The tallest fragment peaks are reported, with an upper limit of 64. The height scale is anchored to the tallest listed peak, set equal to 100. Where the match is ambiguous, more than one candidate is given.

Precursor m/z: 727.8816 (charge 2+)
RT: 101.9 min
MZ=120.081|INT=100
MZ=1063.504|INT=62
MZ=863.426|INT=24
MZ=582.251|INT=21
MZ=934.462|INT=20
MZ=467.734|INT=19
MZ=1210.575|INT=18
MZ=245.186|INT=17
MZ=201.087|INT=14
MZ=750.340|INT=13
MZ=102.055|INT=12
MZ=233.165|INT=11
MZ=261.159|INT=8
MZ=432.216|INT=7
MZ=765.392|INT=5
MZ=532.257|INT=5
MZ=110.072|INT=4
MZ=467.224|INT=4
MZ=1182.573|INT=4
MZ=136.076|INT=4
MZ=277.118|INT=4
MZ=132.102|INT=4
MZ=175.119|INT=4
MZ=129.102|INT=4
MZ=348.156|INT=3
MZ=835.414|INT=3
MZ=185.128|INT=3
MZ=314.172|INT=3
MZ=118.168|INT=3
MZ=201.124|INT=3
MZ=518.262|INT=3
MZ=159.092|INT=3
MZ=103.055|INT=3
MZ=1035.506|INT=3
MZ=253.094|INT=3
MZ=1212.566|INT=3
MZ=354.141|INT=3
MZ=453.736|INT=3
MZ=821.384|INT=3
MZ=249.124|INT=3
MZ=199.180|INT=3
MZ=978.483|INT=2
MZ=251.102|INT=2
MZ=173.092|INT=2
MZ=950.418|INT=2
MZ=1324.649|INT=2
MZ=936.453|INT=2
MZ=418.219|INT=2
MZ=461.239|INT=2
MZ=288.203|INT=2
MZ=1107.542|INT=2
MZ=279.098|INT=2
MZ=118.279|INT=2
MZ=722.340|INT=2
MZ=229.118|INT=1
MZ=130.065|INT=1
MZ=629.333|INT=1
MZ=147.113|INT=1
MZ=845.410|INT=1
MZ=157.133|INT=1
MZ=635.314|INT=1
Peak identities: 132.10 = y1 +I; 245.19 = y2 +L; 229.12 = b2 +DI; 467.22 = b4 +TH; 582.25 = b5 +D; 750.34 = b7 +PA; 863.43 = b8 +L; 432.22 = b8++; 934.46 = b9 +A; 467.73 = b9++; 1063.50 = b10 +E; 532.26 = b10++; 1210.58 = b11 +F; 845.41 = b8-H2O; 201.12 = a2; 1035.51 = a10; 1182.57 = a11; 157.13 = int. AL-CO; 173.09 = int. AE-CO; 185.13 = int. AL; 201.09 = int. AE; 233.17 = int. FL-CO; 249.12 = int. EF-CO; 253.09 = int. HD; 261.16 = int. FL; 277.12 = int. EF; 314.17 = int. LAE; 348.16 = int. AEF; 354.14 = int. THD; 461.24 = int. LAEF; 629.33 = int. PALAEF; 102.06 = Imm-E; 110.07 = Imm-H; 120.08 = Imm-F
ID: DITHDPALAEFLI (confidence 0.99)
Molecular formula: C67H103N15O21; Calculated mass: 1453.7453 Da; Precursor mass error: +2.3 ppm; Matched intensity: 85%

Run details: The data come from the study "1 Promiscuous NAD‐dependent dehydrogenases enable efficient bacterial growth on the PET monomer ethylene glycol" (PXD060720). Derived from Paracoccus denitrificans SD1. Sample details: material: cells. Protein digestion was performed with trypsin. The mass spectrometer used was Orbitrap Exploris 480, with HCD as the fragmentation method.